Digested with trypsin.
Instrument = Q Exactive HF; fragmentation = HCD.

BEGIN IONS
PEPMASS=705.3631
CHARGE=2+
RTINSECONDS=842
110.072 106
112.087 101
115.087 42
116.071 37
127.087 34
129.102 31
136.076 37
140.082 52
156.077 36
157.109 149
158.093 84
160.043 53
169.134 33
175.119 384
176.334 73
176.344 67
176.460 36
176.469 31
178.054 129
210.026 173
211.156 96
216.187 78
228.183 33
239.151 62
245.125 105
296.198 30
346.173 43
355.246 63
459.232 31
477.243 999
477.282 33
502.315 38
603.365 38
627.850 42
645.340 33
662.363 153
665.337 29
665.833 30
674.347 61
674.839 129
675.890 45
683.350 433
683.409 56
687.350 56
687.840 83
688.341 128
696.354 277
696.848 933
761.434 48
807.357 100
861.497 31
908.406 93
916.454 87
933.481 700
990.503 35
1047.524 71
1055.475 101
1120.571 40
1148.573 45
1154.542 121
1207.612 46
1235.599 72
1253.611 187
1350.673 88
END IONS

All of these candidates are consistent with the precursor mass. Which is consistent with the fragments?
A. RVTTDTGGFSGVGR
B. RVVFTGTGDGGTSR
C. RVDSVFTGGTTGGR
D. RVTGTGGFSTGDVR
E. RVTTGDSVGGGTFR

The answer is B, RVVFTGTGDGGTSR.

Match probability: 99%
Matched peaks: [(112.087, "immonium R-NH3"), (157.109, "y1-H2O+"), (158.093, "y1-NH3+"), (175.119, "y1+"), (228.183, "a2+"), (239.151, "b2-NH3+"), (245.125, "y2-NH3+"), (346.173, "y3-NH3+"), (355.246, "b3+"), (459.232, "y5-H2O+"), (477.243, "y5+"), (502.315, "b4+"), (603.365, "b5+"), (696.354, "p-H2O++"), (696.848, "p-NH3++"), (761.434, "b7+"), (807.357, "y9+"), (908.406, "y10+"), (916.454, "b9-NH3+"), (933.481, "b9+"), (990.503, "b10+"), (1047.524, "b11+"), (1055.475, "y11+"), (1120.571, "a12+"), (1148.573, "b12+"), (1154.542, "y12+"), (1207.612, "a13+"), (1235.599, "b13+"), (1253.611, "y13+")]